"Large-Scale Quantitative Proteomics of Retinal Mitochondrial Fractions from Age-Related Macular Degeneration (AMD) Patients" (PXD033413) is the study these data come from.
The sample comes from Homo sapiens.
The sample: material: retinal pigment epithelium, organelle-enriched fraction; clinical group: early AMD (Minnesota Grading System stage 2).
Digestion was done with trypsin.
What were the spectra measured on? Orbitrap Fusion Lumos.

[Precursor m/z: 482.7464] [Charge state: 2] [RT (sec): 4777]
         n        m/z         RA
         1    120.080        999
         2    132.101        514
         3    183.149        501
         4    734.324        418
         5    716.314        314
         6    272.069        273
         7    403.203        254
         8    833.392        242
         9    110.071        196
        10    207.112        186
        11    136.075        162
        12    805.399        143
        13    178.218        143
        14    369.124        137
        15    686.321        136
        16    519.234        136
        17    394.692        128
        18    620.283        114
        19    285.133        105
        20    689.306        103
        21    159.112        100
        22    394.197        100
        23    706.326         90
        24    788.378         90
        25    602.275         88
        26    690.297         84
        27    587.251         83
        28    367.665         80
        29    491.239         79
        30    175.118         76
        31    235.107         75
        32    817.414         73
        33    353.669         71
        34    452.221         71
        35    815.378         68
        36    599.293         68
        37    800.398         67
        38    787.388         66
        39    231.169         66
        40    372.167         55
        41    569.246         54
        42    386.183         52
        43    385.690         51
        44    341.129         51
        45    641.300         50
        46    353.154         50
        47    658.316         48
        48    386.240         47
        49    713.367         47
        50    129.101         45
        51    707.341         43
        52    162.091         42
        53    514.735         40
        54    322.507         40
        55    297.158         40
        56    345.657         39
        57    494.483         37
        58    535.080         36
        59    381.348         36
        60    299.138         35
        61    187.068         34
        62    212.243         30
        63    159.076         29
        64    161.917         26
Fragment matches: 132.10 (y1), 231.17 (y2), 817.41 (y7), 235.11 (b2), 519.23 (b4), 620.28 (b5), 734.32 (b6), 367.67 (b6++), 833.39 (b7), 800.40 (y7-NH3), 602.28 (b5-H2O), 716.31 (b6-H2O), 815.38 (b7-H2O), 207.11 (a2), 491.24 (a4), 706.33 (a6), 805.40 (a7), 285.13 (int FH), 353.15 (int HTN), 372.17 (int SFH), 386.18 (int FHT), 452.22 (int HTNV), 110.07 (imm(H)), 120.08 (imm(F))
Possible identities: {"FSFHTNVL": "99%"}
PTMs: none
Calculated mass: 963.4814 Da
Intensity explained: 55%
Source protein: Retinol-binding protein 3 (RBP3, P10745)
Organism: Homo sapiens